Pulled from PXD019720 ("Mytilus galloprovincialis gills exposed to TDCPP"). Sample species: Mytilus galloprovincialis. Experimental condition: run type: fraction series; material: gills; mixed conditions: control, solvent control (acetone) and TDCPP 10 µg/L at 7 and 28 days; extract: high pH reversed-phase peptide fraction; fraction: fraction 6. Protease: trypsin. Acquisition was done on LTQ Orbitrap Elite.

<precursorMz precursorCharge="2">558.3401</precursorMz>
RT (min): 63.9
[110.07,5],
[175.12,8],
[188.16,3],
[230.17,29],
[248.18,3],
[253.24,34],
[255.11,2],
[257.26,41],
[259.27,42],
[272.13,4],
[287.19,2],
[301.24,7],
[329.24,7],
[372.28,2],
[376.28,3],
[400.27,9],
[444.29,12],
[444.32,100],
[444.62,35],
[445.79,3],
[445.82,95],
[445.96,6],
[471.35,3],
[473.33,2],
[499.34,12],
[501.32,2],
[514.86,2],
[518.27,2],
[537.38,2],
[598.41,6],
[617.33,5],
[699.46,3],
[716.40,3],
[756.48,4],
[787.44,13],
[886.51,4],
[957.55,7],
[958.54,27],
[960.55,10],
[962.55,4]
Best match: [TMT6plex]-VAVVTGANR
Probability correct: 0.99
Runners-up: -
Modified residues: a TMT 6/10/11-plex tag on the N-terminus; Molecular formula: C45[13C]4H87N14[15N]O14; Calculated monoisotopic mass: 1114.6661 Da; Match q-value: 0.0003; Protein's organism: Mytilus galloprovincialis; Measured neutral mass: 1114.666 Da
Matched peaks: 175.12 (y1), 230.17 (cleaved tag), 272.13 (y2-NH3), 301.24 (a1), 329.24 (b1), 372.28 (a2), 400.27 (b2), 471.35 (a3), 499.34 (b3), 518.27 (y5), 598.41 (b4), 617.33 (y6), 699.46 (b5), 716.40 (y7), 756.48 (b6), 787.44 (y8)